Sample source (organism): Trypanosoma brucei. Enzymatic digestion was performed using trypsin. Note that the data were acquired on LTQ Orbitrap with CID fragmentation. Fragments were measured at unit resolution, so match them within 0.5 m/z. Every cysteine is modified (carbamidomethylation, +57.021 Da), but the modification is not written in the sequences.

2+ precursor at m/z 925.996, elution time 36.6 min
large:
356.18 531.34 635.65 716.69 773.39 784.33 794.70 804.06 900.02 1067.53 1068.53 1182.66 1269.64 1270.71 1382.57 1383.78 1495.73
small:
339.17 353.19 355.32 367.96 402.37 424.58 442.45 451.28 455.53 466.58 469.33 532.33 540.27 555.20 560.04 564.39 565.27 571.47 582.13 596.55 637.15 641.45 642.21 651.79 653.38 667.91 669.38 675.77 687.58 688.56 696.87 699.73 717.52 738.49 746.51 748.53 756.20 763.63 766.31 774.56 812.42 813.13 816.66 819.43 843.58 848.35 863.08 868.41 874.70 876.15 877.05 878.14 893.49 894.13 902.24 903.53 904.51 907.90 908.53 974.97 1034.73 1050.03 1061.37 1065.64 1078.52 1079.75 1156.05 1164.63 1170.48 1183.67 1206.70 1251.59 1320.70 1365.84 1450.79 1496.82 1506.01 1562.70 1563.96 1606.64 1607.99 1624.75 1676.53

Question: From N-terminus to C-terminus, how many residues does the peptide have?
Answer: 16 residues long.

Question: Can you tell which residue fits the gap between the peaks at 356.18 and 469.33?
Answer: The difference is 113.15, which corresponds to leucine or isoleucine (L/I), residue mass 113.08.

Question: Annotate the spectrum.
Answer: y3 (402.37) | y4 (531.34) | y7 (773.39) | y9 (1067.53) | y10 (1182.66) | y11 (1269.64) | y11++ (635.65) | y12 (1382.57) | y13 (1495.73) | b3 (356.18) | b4 (469.33) | b6 (669.38) | b7 (784.33) | b9 (1078.52) | b12 (1320.70) | b14 (1562.70) | y11-H2O (1251.59) | b3-NH3 (339.17) | b4-H2O (451.28) | b5-H2O (564.39) | b5-NH3 (565.27) | b7-H2O (766.31) | y6 or b13-H2O++ (716.69) | y4 13C (532.33) | y7 13C (774.56) | y9 13C (1068.53) | y10 13C (1183.67) | y11 13C (1270.71) | y13 13C (1496.82)

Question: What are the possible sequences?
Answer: VQQLISDFFGGKELNR
Confidence in the match: very strong, 99%

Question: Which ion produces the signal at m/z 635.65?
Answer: It is y11++ at m/z 635.65: the last 11 residues (SDFFGGKELNR), charge 2+.